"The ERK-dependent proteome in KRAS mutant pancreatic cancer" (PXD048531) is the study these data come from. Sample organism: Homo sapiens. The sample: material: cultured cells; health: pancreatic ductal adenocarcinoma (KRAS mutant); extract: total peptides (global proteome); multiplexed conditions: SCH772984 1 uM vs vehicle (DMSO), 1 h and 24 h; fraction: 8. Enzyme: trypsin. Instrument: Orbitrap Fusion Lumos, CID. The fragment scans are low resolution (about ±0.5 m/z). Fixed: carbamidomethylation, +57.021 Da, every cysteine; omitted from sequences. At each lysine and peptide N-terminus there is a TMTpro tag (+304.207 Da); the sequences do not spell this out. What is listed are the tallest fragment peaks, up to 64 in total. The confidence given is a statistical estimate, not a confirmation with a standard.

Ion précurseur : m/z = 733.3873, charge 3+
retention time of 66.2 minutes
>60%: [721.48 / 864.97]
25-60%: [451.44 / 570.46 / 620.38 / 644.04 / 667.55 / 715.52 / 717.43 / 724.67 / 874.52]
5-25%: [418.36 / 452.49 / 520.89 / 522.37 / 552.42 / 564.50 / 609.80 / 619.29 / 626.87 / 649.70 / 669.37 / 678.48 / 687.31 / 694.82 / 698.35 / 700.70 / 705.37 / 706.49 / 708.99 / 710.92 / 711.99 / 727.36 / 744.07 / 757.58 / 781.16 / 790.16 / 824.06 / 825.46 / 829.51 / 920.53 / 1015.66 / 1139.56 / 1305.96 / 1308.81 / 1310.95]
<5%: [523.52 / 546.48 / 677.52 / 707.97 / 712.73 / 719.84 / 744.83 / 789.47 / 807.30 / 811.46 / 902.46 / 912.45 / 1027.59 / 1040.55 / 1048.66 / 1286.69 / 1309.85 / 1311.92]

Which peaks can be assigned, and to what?
y1 +K (451.44) | y2 +T (552.42) | y3 +D (667.55) | y4 +G (724.67) | y5 +T (825.46) | y12++ (790.16) | b3 +GEE (620.38) | b4 +P (717.43) | b7 +PPE (1040.55) | b7++ (520.89) | b8++ +V (570.46) | b9 +F (1286.69) | b9++ (644.04) | b13++ (824.06) | b14++ +T (874.52) | y4-H2O (706.49) | b10-H2O++ (678.48) | b12-H2O++ (757.58) | y1 isotope (452.49)

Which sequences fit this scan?
1) GEEPPPEVFSTGDTK [firm, 99%]

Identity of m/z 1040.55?
That's b7 at m/z 1040.55, in other words the first 7 residues (GEEPPPE), charge 1+.

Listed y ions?
y1, y2, y3, y4, y5 and y12.

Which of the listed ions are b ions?
b3, b4, b7, b8, b9, b13 and b14.